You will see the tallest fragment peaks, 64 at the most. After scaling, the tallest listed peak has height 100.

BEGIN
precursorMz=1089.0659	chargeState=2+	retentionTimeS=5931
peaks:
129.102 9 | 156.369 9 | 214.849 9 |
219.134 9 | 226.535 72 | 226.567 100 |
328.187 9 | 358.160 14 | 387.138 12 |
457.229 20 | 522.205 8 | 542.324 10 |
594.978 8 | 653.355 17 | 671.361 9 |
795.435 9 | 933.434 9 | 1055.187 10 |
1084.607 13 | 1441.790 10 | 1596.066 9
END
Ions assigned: 219.134: y2 | 328.187: b3 | 457.229: b4 | 671.361: b6 | 1441.790: b13 | 653.355: b6-H2O | 358.160: int(LDE)
Suggested sequence: VLDELTLTKADLEM[Oxidation]QIESL 0.90
Modifications: oxidation on M14
Elemental formula: C94H161N21O35S
Calculated monoisotopic mass: 2176.1185 Da
Bonds covered: 5 of 18
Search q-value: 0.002
Specificity: one end was not made by the enzyme

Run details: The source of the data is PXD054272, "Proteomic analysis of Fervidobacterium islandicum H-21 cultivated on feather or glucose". Sample: Fervidobacterium islandicum. Conditions of this sample: strain: H-21; genome: CP126499. Digestion of the proteins employed trypsin. Spectra from Orbitrap Exploris 480.